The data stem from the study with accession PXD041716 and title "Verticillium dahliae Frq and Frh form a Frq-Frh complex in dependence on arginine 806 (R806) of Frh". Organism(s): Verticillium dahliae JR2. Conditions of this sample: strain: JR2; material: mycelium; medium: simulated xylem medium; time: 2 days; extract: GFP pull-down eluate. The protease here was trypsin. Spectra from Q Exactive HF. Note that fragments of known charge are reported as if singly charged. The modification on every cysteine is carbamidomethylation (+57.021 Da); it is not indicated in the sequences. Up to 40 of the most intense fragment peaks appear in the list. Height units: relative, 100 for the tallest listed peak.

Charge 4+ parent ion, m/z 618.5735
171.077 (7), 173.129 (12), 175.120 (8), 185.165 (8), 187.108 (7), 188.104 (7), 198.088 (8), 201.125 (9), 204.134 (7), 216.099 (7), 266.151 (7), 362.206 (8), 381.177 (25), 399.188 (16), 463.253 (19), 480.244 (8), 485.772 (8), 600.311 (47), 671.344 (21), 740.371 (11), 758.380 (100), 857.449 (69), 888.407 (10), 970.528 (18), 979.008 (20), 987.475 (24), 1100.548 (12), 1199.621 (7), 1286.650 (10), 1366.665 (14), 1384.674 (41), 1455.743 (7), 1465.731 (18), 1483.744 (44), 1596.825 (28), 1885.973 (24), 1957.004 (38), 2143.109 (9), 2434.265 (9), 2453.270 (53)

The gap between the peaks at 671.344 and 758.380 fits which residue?
Observed 87.036, residue mass 87.032, matched to serine (S).

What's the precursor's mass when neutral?
2470.265 Da, the result of (m/z minus 1.00728) times 4.

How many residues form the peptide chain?
24 residues in total.

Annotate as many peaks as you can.
204.13,y(2)+
362.21,y(4)+
463.25,y(5)+
600.31,y(6)+
671.34,y(7)+
758.38,y(8)+
857.45,y(9)+
970.53,y(10)+
485.77,y(10)++
1885.97,y(18)+
1957.00,y(19)+
979.01,y(19)++
2143.11,y(21)+
216.10,b(2)+
187.11,y(2)-NH3+
740.37,y(8)-H2O+
198.09,b(2)-H2O+
399.19,b(4)-NH3+
1384.67,b(13)-H2O+
1483.74,b(14)-H2O+
1596.83,b(15)-H2O+
188.10,a(2)+
173.13,internal SL-CO
201.13,internal SL

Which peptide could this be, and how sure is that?
QSLSVASIERDESVLVSAHTSAGK (confidence 99%)

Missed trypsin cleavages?
1 altogether: after R10.